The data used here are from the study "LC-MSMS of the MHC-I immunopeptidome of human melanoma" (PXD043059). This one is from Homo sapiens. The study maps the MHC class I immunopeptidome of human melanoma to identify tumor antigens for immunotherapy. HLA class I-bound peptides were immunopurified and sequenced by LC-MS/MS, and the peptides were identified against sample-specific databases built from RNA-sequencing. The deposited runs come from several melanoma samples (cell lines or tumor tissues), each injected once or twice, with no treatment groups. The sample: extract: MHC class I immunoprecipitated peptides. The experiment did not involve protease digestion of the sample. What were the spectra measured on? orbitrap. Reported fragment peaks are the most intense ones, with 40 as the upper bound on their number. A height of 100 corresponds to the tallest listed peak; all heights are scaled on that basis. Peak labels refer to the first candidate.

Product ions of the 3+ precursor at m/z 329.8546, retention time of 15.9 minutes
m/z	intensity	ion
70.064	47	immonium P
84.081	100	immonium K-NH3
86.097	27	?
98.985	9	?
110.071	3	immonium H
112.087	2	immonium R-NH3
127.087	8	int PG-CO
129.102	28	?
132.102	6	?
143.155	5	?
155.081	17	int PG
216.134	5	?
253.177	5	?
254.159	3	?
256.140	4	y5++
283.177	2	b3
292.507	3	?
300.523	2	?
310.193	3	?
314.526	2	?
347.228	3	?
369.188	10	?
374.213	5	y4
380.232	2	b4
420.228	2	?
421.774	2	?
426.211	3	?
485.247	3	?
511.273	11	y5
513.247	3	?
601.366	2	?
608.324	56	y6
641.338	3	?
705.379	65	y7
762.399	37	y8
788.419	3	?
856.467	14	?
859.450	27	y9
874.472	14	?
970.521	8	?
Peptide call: KPGPPHRAGA (0.99)
Modified residues: none
Theoretical neutral mass: 986.5410 Da
Precursor neutral mass: 986.542 Da
Stretches of unproven order: R7-A10